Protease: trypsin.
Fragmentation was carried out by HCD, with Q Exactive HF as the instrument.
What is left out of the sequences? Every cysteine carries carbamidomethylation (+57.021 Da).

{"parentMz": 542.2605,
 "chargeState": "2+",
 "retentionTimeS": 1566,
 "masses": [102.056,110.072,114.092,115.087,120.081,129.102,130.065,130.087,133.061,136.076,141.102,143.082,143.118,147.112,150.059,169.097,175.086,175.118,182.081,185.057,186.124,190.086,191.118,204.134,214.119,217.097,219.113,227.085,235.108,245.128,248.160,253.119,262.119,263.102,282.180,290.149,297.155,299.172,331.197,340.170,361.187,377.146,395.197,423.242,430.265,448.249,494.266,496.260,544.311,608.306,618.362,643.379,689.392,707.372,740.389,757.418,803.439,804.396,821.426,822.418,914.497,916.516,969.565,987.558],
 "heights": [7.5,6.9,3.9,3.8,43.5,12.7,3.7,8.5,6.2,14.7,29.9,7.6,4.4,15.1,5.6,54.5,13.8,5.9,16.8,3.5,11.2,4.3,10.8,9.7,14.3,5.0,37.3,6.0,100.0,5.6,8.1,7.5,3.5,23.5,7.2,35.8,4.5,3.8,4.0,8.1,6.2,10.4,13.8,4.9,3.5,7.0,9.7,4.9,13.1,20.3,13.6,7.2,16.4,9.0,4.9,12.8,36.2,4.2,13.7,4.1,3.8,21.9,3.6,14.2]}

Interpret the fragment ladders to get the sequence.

Precursor m/z = 542.2605, charge = 2+, neutral mass = 1082.506 Da.

y series, read from the C-terminus, starting from water plus a proton (19.018):
y1 147.112: +128.094 = K
y2 248.160: +101.048 = T
y3 395.197: +147.037 = M(+15.99)
y4 494.266: +99.069 = V
y5 608.306: +114.040 = N
y6 707.372: +99.066 = V
y7 821.426: +114.054 = N
Step from the last y ion to MH+: 262.09 = possibly D + F, or M + M

Series: b; read from: N-terminus; start: a proton (1.007):
b2 263.102: +262.095 = possibly D + F, or M + M
b3 377.146: +114.044 = N

These singly charged ions give only part of the sequence: [262.095]NVNVM[Oxidation]TK.

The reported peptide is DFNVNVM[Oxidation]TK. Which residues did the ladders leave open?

DF accounts for the 262.095 gap (calc. 262.095).
Total: 1082.507 Da calculated, 1082.506 Da from the precursor.

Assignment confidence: 99%
Identified fragments: y1+ at 147.112, y2+ at 248.160, y3+ at 395.197, y4+ at 494.266, y5+ at 608.306, y6+ at 707.372, y7+ at 821.426, b2+ at 263.102, b3+ at 377.146, y1-H2O+ at 129.102, y1-NH3+ at 130.087, y3-CH4SO+ at 331.197, y4-CH4SO+ at 430.265, y5-CH4SO+ at 544.311, y6-CH4SO+ at 643.379, y7-CH4SO+ at 757.418, y7-NH3+ at 804.396, a2+ at 235.108, int FNV at 361.187, imm(F) at 120.081